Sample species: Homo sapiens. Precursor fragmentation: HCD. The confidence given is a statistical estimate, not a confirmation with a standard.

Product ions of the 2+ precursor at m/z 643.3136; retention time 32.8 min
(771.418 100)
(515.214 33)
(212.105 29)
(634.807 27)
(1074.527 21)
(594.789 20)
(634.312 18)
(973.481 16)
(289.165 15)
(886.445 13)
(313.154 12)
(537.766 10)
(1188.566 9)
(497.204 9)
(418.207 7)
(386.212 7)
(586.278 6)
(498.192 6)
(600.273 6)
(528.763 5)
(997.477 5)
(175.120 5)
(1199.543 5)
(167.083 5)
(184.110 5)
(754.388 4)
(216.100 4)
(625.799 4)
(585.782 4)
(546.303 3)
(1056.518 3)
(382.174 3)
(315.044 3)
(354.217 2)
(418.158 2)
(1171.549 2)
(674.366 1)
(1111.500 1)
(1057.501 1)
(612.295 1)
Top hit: PNTSDPQKENR
Conf.: 0.99
Elemental formula: C51H84N18O21; Intensity explained: 95%; Backbone bonds with an ion: 10 of 10; From protein: Mucin-15 (MUC15, Q8N387); Protein's organism: Homo sapiens; Order taken from the database: none
Peak labels:
(771.418 100) "y6"
(515.214 33) "b5"
(212.105 29) "b2"
(634.807 27) "precursor-NH3^2"
(1074.527 21) "y9"
(594.789 20) "y10^2"
(634.312 18) "precursor-H2O^2"
(973.481 16) "y8"
(289.165 15) "y2"
(886.445 13) "y7"
(313.154 12) "b3"
(537.766 10) "y9^2"
(1188.566 9) "y10"
(497.204 9) "b5-H2O"
(418.207 7) "y3"
(386.212 7) "y6^2"
(586.278 6) "y10-NH3^2"
(498.192 6) "b5-NH3"
(600.273 6) "unassigned"
(528.763 5) "y9-H2O^2"
(997.477 5) "b9"
(175.120 5) "y1"
(1199.543 5) "unassigned"
(167.083 5) "unassigned"
(184.110 5) "a2"
(754.388 4) "y6-NH3"
(216.100 4) "int. NT"
(625.799 4) "unassigned"
(585.782 4) "y10-H2O^2"
(546.303 3) "y4"
(1056.518 3) "y9-H2O"
(382.174 3) "b4-H2O"
(315.044 3) "unassigned"
(354.217 2) "int. PQK"
(418.158 2) "int. NTSD"
(1171.549 2) "y10-NH3"
(674.366 1) "y5"
(1111.500 1) "b10"
(1057.501 1) "y9-NH3"
(612.295 1) "unassigned"